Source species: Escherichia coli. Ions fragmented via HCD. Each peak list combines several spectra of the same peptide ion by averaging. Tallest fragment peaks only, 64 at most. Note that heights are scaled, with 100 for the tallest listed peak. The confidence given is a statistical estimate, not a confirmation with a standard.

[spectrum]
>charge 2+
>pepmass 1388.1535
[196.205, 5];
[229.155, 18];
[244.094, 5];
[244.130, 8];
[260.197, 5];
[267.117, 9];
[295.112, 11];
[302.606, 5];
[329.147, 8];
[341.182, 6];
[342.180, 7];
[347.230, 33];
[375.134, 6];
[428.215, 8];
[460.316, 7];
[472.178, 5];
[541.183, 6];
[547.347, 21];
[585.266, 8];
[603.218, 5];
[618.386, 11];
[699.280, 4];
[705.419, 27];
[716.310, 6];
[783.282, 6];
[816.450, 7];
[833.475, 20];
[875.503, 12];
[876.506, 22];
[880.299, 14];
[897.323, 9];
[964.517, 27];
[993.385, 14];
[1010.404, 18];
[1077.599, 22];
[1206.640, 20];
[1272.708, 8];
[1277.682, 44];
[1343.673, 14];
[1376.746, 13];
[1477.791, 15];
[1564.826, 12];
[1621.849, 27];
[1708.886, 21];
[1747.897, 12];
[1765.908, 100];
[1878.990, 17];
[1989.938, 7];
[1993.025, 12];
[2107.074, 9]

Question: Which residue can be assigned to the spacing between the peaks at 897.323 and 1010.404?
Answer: Gap 113.081: leucine or isoleucine (L/I), residue mass 113.084.

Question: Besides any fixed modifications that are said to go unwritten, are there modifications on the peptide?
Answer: No modification to report.

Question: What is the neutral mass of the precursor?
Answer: 2774.292 Da = 2 × (m/z − 1.00728).

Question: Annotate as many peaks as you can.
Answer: 260.197 = y2; 347.230 = y3; 460.316 = y4; 547.347 = y5; 618.386 = y6; 705.419 = y7; 833.475 = y8; 964.517 = y9; 1077.599 = y10; 1206.640 = y11; 1277.682 = y12; 1376.746 = y13; 1477.791 = y14; 1564.826 = y15; 1621.849 = y16; 1708.886 = y17; 1765.908 = y18; 1878.990 = y19; 1993.025 = y20; 2107.074 = y21; 295.112 = b2; 541.183 = b4; 783.282 = b6; 897.323 = b7; 1010.404 = b8; 816.450 = y8-NH3; 1747.897 = y18-H2O; 880.299 = b7-NH3; 993.385 = b8-NH3; 267.117 = a2; 244.094 = DQ internal; 342.180 = NNI internal; 375.134 = MDQ internal; 472.178 = DQNN internal

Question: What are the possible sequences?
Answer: YMMDQNNIGSGSTVAELMQSASISLK (99%)

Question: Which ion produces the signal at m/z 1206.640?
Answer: m/z 1206.640 represents y11, namely the last 11 residues (ELMQSASISLK), charge 1+.

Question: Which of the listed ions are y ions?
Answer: y2, y3, y4, y5, y6, y7, y8, y9, y10, y11, y12, y13, y14, y15, y16, y17, y18, y19, y20 and y21.

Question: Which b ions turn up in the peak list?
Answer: b2, b4, b6, b7 and b8.

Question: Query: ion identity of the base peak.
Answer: You are looking at y18 at m/z 1765.908, which corresponds to the last 18 residues (GSGSTVAELMQSASISLK), charge 1+.